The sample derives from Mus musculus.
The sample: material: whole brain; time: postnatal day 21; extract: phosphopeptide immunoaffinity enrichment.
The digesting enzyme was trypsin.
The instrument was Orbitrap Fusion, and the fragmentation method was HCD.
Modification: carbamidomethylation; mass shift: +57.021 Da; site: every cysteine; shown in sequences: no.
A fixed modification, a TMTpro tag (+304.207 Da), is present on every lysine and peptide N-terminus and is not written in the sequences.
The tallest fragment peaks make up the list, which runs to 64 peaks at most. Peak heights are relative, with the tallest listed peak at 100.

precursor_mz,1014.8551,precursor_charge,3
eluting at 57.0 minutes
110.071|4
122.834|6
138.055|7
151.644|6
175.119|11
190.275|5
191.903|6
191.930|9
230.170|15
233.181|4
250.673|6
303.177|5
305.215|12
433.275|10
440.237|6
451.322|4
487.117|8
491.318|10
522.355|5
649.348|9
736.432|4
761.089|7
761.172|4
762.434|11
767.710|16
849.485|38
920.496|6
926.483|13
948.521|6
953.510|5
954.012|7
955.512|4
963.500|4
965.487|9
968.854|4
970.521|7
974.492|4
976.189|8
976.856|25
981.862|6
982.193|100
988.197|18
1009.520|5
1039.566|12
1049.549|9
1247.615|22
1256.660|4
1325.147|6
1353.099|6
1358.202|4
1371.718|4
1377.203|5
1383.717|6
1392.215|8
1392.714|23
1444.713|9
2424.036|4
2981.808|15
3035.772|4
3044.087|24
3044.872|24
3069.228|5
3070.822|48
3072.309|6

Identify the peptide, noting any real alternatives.
QSELSAEES(+79.97)PEKLGTSQLHQR (confident)

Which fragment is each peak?
110.07 H immonium, 175.12 y1, 303.18 y2, 305.22 tag ion, 433.28 b1, 440.24 y3, 649.35 b3, 736.43 y10(2+), 762.43 b4, 849.49 y12(2+), 920.50 b6, 926.48 y8, 948.52 y14-98(2+), 953.51 b12-98(2+), 954.01 b12-98(2+) 13C, 982.19 precursor-98(3+), 1039.57 y9, 1049.55 b7, 1247.62 b9-98, 1256.66 y20-98(2+)

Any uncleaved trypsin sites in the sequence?
After K12; 1 in total.

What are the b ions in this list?
b1, b3, b4, b6 and b7.

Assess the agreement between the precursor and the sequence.
m/z calculated: 1014.8511. Resulting error: +3.9 ppm.

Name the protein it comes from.
Coiled-coil domain-containing protein 93 (Ccdc93, Q7TQK5), residues 297 to 317.